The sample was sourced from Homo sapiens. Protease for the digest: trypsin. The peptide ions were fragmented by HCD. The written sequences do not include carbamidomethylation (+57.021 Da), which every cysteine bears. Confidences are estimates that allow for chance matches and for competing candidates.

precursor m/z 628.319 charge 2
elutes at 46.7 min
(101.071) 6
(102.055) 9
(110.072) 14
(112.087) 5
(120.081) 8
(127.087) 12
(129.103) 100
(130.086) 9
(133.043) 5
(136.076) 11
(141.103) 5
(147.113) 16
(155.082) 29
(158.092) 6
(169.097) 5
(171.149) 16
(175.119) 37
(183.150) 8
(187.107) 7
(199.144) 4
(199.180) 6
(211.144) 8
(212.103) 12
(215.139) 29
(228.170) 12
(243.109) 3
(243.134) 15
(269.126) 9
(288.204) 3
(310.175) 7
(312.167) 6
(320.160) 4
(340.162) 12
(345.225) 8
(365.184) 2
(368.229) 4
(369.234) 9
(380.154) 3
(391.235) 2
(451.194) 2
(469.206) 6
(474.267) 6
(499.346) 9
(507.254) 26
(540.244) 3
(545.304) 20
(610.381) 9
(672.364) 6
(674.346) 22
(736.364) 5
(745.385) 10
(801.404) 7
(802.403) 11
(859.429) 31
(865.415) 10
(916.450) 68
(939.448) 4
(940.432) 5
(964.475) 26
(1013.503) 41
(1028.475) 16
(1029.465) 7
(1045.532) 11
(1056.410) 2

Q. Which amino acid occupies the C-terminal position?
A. R, that is, arginine.

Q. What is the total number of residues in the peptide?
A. Length: 13 residues.

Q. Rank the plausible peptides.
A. {"LEPGGGAEAQ[Deamidated]AVR": "99%"}

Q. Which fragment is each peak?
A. y_1 at 175.119 | y_3 at 345.225 | y_4 at 474.267 | y_5 at 545.304 | y_6 at 674.346 | y_7 at 745.385 | y_8 at 802.403 | y_9 at 859.429 | y_10 at 916.450 | y_11 at 1013.503 | y_11²⁺ at 507.254 | b_2 at 243.134 | y_1-NH3 at 158.092 | a_2 at 215.139 | internal PGG at 212.103 | internal GGGA at 243.109 | internal PGGG at 269.126 | internal PGGGA at 340.162 | internal PGGGAE at 469.206 | E immonium at 102.055 | R-NH3 immonium at 112.087